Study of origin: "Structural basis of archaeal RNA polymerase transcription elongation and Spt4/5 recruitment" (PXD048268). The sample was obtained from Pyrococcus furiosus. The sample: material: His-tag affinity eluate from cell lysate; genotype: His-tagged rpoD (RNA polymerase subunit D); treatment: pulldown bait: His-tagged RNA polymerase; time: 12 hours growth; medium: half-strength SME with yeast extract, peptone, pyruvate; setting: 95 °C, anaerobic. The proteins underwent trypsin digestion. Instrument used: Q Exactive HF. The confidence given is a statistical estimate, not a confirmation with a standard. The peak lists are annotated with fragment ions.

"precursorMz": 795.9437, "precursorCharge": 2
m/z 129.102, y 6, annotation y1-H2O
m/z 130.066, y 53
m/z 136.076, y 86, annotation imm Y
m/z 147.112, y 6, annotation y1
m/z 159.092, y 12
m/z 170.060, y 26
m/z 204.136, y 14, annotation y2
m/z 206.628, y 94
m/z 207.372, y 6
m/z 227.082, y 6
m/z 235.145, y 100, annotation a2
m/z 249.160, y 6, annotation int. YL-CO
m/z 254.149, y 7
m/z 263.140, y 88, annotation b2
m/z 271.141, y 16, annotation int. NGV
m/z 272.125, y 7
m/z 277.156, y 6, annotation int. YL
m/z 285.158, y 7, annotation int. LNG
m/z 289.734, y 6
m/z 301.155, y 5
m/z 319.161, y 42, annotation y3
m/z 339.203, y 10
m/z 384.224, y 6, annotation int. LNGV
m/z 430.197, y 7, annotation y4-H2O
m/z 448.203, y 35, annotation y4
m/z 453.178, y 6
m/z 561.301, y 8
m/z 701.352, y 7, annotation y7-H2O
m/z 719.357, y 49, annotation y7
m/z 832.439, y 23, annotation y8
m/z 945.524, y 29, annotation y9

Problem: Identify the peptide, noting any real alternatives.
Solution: VYLNGVLIGTIEDGK
Confidence: 0.99
Lower-ranked matches: none